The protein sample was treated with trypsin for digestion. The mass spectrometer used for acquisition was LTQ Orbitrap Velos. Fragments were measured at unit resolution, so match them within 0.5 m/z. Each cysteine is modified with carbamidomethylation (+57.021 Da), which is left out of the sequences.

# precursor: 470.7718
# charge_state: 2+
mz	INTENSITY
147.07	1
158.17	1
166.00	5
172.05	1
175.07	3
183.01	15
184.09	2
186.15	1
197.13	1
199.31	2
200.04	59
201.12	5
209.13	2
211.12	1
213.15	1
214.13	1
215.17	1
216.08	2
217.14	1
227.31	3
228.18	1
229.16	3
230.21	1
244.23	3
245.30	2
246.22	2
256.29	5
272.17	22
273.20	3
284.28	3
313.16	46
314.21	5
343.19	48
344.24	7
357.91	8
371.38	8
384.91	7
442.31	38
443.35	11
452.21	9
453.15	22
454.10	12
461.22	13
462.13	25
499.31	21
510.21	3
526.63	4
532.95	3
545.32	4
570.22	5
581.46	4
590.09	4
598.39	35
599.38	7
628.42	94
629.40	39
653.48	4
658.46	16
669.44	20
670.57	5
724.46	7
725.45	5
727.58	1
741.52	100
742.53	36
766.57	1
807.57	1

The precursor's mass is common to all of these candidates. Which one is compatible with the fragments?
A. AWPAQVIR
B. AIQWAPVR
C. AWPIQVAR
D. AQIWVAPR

AQIWVAPR, candidate D.

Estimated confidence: near certain
Interpreted peaks:
  175.07 y1
  272.17 y2
  343.19 y3
  442.31 y4
  628.42 y5
  741.52 y6
  371.38 y6(2+)
  200.04 b2
  313.16 b3
  499.31 b4
  598.39 b5
  669.44 b6
  724.46 y6-NH3
  183.01 b2-NH3
  581.46 b5-NH3
  462.13 precursor-H2O(2+)
  443.35 y4+i
  599.38 b5+i
  629.40 y5+i
  670.57 b6+i
  742.53 y6+i